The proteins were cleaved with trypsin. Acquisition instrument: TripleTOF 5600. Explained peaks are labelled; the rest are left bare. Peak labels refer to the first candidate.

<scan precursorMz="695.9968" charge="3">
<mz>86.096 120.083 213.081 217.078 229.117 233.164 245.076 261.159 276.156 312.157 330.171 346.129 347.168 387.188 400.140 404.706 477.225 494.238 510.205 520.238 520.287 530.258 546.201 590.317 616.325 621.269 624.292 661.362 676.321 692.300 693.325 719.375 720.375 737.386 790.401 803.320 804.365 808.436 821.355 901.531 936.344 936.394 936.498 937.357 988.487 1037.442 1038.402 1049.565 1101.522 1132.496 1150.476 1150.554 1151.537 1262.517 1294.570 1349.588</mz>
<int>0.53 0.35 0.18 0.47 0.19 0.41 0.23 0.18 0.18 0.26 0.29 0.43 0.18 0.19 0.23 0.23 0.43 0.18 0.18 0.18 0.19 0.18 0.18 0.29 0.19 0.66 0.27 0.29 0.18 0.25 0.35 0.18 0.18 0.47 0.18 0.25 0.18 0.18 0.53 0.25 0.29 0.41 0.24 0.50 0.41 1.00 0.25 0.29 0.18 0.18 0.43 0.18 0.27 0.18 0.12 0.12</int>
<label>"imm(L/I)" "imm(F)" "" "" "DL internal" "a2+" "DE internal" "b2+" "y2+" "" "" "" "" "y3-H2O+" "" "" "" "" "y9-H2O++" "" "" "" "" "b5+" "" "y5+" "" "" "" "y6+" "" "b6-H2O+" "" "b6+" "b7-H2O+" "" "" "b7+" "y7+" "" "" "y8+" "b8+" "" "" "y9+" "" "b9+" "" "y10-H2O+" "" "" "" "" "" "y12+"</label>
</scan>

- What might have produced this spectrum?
  - FLTDLFAQLTDEATDEEK	0.99

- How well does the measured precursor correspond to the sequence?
  Since the calculated m/z is 696.0003, the error works out to -5.0 ppm.

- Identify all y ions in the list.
  y2, y5, y6, y7, y8, y9 and y12.

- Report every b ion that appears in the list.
  b2, b5, b6, b7, b8 and b9.

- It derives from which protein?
  Serine/threonine-protein phosphatase 4 regulatory subunit 3A (PPP4R3A, Q6IN85), residues 310 to 327.